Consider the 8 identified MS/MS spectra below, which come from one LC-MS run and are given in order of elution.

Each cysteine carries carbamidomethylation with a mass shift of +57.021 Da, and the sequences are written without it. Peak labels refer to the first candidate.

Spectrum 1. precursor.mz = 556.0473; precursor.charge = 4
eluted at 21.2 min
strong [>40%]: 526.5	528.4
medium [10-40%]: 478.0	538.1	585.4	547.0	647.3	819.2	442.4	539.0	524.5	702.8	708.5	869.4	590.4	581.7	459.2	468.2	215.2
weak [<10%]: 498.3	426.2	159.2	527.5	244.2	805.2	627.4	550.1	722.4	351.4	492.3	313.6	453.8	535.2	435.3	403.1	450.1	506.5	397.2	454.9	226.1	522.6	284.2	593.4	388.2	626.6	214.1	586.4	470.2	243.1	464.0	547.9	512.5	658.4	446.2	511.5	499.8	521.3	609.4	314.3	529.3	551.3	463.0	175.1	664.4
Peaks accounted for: 175.1 y1 | 626.6 y5 | 442.4 y8(2+) | 478.0 y9(2+) | 526.5 y10(2+) | 351.4 y10(3+) | 590.4 y11(2+) | 647.3 y12(2+) | 819.2 y15(2+) | 214.1 b2 | 585.4 b5 | 609.4 y5-17 | 586.4 b5 isotope
Suggested sequence: VNENKSEKLQPAGAEPTRPR
Reliability: 99%
Other possibilities: none close
Calculated mass: 2220.1611 Da | Backbone bonds with an ion: 9 of 19 | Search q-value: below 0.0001 | Protein's organism: Mus musculus

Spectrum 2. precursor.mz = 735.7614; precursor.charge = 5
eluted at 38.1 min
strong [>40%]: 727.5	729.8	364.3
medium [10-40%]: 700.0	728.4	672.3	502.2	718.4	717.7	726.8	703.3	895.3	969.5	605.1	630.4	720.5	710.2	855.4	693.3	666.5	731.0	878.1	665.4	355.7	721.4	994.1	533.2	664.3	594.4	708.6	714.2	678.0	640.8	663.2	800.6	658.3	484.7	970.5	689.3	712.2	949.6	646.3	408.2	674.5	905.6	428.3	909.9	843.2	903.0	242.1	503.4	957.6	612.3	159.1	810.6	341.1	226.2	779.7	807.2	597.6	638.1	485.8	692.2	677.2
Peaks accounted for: 502.2 y4 | 630.4 y5 | 727.5 y6 | 364.3 y6(2+) | 159.1 b2 | 665.4 b13(2+) | 729.8 b22(3+) | 612.3 y5-18 | 341.1 b4-18 | 855.4 y7 or b9 | 728.4 y6 isotope
Suggested sequence: SATVSPQPSHHSLSAGPDLTESEKNYVQPQAQQR
Reliability: 90%
Other possibilities: none close
Calculated mass: 3673.7721 Da | Backbone bonds with an ion: 6 of 33 | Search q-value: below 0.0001 | Protein's organism: Mus musculus

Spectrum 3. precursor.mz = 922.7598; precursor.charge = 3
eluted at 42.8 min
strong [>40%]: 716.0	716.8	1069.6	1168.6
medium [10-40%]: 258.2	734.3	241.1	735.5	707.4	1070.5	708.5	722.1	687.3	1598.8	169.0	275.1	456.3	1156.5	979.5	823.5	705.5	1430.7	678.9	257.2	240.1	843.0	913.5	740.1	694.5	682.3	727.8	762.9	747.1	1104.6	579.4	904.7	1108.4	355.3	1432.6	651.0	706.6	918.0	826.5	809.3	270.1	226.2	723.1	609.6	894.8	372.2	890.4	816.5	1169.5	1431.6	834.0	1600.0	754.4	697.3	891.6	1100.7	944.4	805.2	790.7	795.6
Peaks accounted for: 275.1 y2 | 734.3 y7 | 979.5 y10 | 1108.4 y11 | 1430.7 y14 | 716.0 y14(2+) | 1598.8 y16 | 1069.6 b9 | 1168.6 b10 | 894.8 b16(2+) | 257.2 y2-18 | 372.2 y3-18 | 258.2 b2-18 or y2-17 | 1070.5 b9 isotope | 1169.5 b10 isotope | 1431.6 y14 isotope | 1600.0 y16 isotope
Suggested sequence: KFAFDACNDVPAPPKESSASEGADQK
Reliability: 90%
Other possibilities: none close
Calculated mass: 2765.2603 Da | Backbone bonds with an ion: 7 of 25 | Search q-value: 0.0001

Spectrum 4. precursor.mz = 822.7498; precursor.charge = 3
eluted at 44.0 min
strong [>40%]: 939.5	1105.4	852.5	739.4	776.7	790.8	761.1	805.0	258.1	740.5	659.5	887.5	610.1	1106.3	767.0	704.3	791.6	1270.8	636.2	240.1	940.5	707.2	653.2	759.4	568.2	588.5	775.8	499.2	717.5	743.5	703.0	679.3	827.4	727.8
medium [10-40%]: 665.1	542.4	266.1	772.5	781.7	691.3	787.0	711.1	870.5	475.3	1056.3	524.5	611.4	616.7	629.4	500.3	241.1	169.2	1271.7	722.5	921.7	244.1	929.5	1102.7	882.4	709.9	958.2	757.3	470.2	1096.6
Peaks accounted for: 475.3 y4 | 588.5 y5 | 659.5 y6 | 772.5 y7 | 887.5 y8 | 1102.7 y10 | 1270.8 y12 | 636.2 y12(2+) | 679.3 y13(2+) | 1105.4 y22(2+) | 258.1 b2 | 790.8 b16(2+) | 1271.7 y12 isotope
Suggested sequence: EQPPAEGASEISPASQDLAIKEAK
Reliability: 90%
Other possibilities: none close
Calculated mass: 2465.2286 Da | Backbone bonds with an ion: 9 of 23 | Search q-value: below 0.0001 | Protein's organism: Mus musculus

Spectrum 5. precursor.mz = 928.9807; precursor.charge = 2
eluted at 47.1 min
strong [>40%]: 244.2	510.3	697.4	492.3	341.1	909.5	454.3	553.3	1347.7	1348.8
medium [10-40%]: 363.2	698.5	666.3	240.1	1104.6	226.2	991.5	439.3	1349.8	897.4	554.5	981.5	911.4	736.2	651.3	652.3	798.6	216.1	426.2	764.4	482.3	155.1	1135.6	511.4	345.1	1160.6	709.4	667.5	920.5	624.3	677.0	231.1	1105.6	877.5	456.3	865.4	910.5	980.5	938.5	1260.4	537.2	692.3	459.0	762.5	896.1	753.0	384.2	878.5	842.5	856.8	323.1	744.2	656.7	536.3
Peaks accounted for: 244.2 y2 | 697.4 y6 | 909.5 y8 | 980.5 y9 | 1347.7 y13 | 363.2 b3 | 510.3 b4 | 877.5 b8 | 439.3 b8(2+) | 1160.6 b11 | 226.2 y2-18 | 492.3 b4-18 | 511.4 b4 isotope | 698.5 y6 isotope | 910.5 y8 isotope | 1348.8 y13 isotope
Suggested sequence: FSKFPAAQAPDPNEIPK
Reliability: 90%
Other possibilities: none close
Calculated mass: 1855.9468 Da | Backbone bonds with an ion: 6 of 16 | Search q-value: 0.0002 | Protein's organism: Mus musculus

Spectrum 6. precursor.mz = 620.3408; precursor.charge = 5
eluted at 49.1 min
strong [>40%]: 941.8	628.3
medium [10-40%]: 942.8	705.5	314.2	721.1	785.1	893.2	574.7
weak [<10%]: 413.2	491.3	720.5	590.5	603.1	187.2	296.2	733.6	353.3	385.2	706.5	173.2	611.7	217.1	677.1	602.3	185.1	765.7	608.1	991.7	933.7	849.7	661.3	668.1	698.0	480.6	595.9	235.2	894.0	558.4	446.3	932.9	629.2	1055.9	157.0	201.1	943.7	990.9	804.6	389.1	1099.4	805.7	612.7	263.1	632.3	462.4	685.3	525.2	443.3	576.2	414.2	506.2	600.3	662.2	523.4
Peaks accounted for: 720.5 y13(2+) | 785.1 y14(2+) | 849.7 y15(2+) | 893.2 y16(2+) | 941.8 y17(2+) | 628.3 y17(3+) | 506.2 b4 | 705.5 b6 | 804.6 b7 | 187.2 a2 | 706.5 b6 isotope
Suggested sequence: TIKYQAVPSEVPSEEPKVATAYRPPALR
Reliability: 99%
Other possibilities: none close
Calculated mass: 3096.6608 Da | Backbone bonds with an ion: 8 of 27 | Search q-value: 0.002 | Protein's organism: Mus musculus

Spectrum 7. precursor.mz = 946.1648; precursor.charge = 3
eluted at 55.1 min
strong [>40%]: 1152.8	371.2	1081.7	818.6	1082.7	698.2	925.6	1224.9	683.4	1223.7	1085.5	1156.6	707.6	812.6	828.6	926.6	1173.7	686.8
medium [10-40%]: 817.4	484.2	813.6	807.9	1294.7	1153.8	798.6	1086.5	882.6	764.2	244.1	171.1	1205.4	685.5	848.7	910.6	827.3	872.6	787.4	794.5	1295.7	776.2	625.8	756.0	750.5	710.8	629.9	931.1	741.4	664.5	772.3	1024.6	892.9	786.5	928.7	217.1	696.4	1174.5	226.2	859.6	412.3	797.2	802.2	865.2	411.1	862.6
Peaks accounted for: 371.2 y3 | 484.2 y4 | 683.4 y6 | 812.6 y7 | 925.6 y8 | 1024.6 y9 | 1081.7 y10 | 1152.8 y11 | 1223.7 y12 | 1294.7 y13 | 1205.4 y23(2+) | 171.1 b2 | 1085.5 b10 | 1156.6 b11 | 707.6 b13(2+) | 772.3 b14(2+) | 807.9 b15(2+) | 411.1 b4-17 | 926.6 y8 isotope | 1086.5 b10 isotope | 1153.8 y11 isotope | 1295.7 y13 isotope
Suggested sequence: VAEQTAAREEAKEEAAAGVLEQAIPVR
Reliability: 99%
Other possibilities: none close
Calculated mass: 2835.4726 Da | Backbone bonds with an ion: 15 of 26 | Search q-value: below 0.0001 | Protein's organism: Mus musculus

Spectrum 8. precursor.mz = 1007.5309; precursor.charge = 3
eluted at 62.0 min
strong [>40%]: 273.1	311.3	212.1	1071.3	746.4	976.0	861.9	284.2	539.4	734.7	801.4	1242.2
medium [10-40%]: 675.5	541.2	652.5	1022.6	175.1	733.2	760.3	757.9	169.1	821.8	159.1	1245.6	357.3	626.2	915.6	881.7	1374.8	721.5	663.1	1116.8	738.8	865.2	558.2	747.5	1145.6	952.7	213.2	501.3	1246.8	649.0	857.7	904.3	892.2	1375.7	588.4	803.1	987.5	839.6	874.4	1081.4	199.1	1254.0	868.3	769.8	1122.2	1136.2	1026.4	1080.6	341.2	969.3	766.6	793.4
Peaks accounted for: 175.1 y1 | 675.5 y6 | 746.4 y7 | 874.4 y8 | 1116.8 y10 | 1245.6 y11 | 1374.8 y12 | 801.4 y14(2+) | 865.2 y15(2+) | 1022.6 y18(2+) | 1071.3 y19(2+) | 539.4 b5 | 652.5 b6 | 987.5 y9 or y17(2+) | 747.5 y7 isotope | 1375.7 y12 isotope
Suggested sequence: IDPNVLLDPADEKLLEEEIQAPTSSKR
Reliability: 99%
Other possibilities: none close
Calculated mass: 3019.5714 Da | Backbone bonds with an ion: 13 of 26 | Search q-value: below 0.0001 | Protein's organism: Mus musculus

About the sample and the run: Sampled organism(s): Mus musculus. The study asks how the C-terminal domain of the transcriptional coactivator PGC-1α binds RNA and assembles protein complexes in muscle cells. Recombinant His-tagged PGC-1α CTD was used to pull down interacting proteins from C2C12 myotube nuclear extracts, with or without RNase treatment, against no-bait controls; TMT proteomics was also performed. The protease used was trypsin. MS2 resolution: low (0.5 m/z tolerance).